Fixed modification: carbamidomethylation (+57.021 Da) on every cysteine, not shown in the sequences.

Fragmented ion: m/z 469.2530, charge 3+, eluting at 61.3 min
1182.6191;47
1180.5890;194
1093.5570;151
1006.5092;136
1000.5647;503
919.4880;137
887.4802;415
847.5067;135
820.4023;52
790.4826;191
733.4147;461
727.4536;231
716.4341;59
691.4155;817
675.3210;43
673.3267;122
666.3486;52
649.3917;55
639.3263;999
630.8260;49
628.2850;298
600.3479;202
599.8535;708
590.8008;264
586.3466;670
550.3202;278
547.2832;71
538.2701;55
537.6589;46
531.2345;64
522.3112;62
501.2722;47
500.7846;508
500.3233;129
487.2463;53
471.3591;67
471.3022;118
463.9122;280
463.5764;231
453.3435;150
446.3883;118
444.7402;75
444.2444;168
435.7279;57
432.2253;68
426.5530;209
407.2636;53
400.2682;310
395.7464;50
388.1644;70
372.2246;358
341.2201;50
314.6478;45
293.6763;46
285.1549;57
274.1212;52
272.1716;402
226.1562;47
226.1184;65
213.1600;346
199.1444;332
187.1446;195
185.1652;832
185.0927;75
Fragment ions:
226.16 → b2+
272.17 → y2+
293.68 → y4++
400.27 → y3+
426.55 → y10+++
463.58 → p-NH3+++
463.91 → p-NH3+++ isotope
487.25 → b5+
538.27 → y8-H2O++
547.28 → y8++
586.35 → y4+
590.80 → y9++
639.33 → y10++
673.33 → b6+
733.41 → y5+
820.40 → b7+
919.49 → y6+
1006.51 → y7+
1093.56 → y8+
1180.59 → y9+
Rank 1: KPSSSWFWKPR
Est. probability: 0.99
Alternatives: none close
Molecular formula: C68H96N18O15
Explained intensity: 37%
Protein's organism: Homo sapiens
Neutral mass: 1404.737 Da
Order taken from the database: P10-R11

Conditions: Organism(s): Homo sapiens. Proteolysis was carried out with trypsin. Fragmentation was done with HCD.